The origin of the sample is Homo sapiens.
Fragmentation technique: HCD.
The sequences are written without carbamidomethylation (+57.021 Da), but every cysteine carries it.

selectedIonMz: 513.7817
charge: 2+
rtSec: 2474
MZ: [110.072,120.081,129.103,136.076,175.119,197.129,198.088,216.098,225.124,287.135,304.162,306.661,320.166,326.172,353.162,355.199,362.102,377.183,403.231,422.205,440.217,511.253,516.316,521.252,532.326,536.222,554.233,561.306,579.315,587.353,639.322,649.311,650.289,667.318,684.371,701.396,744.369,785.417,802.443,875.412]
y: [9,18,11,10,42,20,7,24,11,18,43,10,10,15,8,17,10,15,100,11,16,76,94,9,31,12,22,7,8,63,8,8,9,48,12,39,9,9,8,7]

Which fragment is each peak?
175.12 -> y1, 304.16 -> y2, 403.23 -> y3, 516.32 -> y4, 587.35 -> y5, 701.40 -> y6, 802.44 -> y7, 225.12 -> b2, 326.17 -> b3, 440.22 -> b4, 511.25 -> b5, 287.14 -> y2-NH3, 684.37 -> y6-NH3, 785.42 -> y7-NH3, 422.21 -> b4-H2O, 197.13 -> a2, 198.09 -> internal-TN-H2O, 216.10 -> internal-TN

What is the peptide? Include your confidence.
(pyro)-QLTNALVER
Confidence in the match: almost certain
Also possible: none

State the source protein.
COP9 signalosome complex subunit 3 (COPS3, Q9UNS2), residues 106 to 114.

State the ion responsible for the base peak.
m/z 403.231 corresponds to y3, i.e. the last 3 residues (VER), charge 1+.